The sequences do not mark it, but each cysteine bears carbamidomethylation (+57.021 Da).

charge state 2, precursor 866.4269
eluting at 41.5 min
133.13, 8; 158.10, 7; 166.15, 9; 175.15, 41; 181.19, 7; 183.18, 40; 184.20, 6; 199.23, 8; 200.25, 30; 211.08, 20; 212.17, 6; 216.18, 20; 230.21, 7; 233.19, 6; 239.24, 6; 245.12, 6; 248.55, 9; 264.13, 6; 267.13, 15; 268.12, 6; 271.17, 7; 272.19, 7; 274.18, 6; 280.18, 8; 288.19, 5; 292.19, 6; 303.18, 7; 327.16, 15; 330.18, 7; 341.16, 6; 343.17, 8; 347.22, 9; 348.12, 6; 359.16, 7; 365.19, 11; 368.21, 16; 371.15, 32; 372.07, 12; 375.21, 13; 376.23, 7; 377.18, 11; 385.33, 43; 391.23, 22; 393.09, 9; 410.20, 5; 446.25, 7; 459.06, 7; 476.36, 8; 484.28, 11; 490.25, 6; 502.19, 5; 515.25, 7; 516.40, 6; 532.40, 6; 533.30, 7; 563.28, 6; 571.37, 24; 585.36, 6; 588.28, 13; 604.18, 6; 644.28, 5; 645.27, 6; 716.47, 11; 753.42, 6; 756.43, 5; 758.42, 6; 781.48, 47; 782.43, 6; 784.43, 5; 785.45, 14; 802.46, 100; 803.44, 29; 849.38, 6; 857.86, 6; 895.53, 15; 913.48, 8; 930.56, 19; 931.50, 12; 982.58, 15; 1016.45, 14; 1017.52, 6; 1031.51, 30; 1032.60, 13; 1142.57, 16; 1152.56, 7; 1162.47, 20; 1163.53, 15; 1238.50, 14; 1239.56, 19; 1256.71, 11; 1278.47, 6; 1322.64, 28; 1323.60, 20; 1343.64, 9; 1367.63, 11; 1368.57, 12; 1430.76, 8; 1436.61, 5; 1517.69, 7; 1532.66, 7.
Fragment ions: 175.15 (y1 +R), 288.19 (y2 +L), 446.25 (y4 +GT), 533.30 (y5 +S), 604.18 (y6 +A), 1031.51 (y10), 1162.47 (y11 +M), 1322.64 (y12 +C), 1532.66 (y14 +PL), 200.25 (b2 +AQ), 410.20 (b4 +PL), 1343.64 (b13), 158.10 (y1-NH3), 271.17 (y2-NH3), 515.25 (y5-H2O), 183.18 (b2-NH3), 280.18 (b3-NH3), 785.45 (b7-NH3 or y8-NH3), 802.46 (y8 or b7), 930.56 (y9 or b8), 1032.60 (y10 isotope), 1163.53 (y11 isotope), 1323.60 (y12 isotope)
Peptide candidates:
1) AQPLCMTQPTASGTLR	0.99
Modifications: only the fixed ones
Chemical formula: C71H122N22O24S2
Calculated mass: 1730.8444 Da
Precursor error: -3.0 ppm
Observed mass: 1730.839 Da
Peptide ends: one end was not made by the enzyme
Order taken from the database: A1-Q2, P3-L4, T7-T10

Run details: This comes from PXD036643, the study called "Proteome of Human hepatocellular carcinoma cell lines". Sample from Homo sapiens. Sample conditions: run type: fraction series; strain: HCCLM3; material: cultured cells; health: hepatocellular carcinoma; medium: DMEM with 10% fetal bovine serum; extract: whole-cell lysate tryptic peptides, high-pH reversed-phase fractionated; fraction: 4. Proteolytic enzyme: trypsin. Spectra were acquired by HCD fragmentation; the instrument was Q Exactive HF. Fragment masses are of low resolution, good to about 0.5 m/z.